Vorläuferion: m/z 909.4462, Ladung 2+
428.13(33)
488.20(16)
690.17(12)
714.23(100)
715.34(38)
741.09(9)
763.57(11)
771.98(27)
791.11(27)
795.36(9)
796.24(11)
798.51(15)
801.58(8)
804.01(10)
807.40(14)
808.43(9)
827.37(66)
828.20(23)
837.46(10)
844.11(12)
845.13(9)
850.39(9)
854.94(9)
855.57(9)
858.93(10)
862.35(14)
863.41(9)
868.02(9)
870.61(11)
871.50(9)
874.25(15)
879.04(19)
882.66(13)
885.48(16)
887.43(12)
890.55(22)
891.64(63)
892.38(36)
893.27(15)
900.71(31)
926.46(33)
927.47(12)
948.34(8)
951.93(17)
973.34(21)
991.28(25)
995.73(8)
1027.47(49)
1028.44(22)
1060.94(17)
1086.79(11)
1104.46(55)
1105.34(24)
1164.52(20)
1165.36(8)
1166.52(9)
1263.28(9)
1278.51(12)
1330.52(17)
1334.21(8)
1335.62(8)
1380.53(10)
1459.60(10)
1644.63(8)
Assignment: TCAYTNHTVLPEALER
Assignment confidence: 0.99
Modified residues: none | Matched intensity: 59% | Backbone bonds with an ion: 10 of 15 | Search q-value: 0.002 | Observed mass: 1816.878 Da | Residues the ladder does not order: Y4-T5, P11-E12, A13-R16
Annotation: y4 488.20, y6 714.23, y6 isotope 715.34, y13++ 771.98, b7 791.11, y14++ 807.40, y7 827.37, y7 isotope 828.20, y15++ 858.93, b8-H2O 874.25, b8 892.38, b8 isotope 893.27, precursor-H2O++ 900.71, y8 926.46, y8 isotope 927.47, b9-H2O 973.34, b9 991.28, y9 1027.47, y9 isotope 1028.44, b10 1104.46, b10 isotope 1105.34, y10 1164.52, y10 isotope 1165.36, y11 1278.51, b12 1330.52

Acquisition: The digest was prepared with trypsin. Ions fragmented via CID. Fragments were measured at unit resolution, so match them within 0.5 m/z.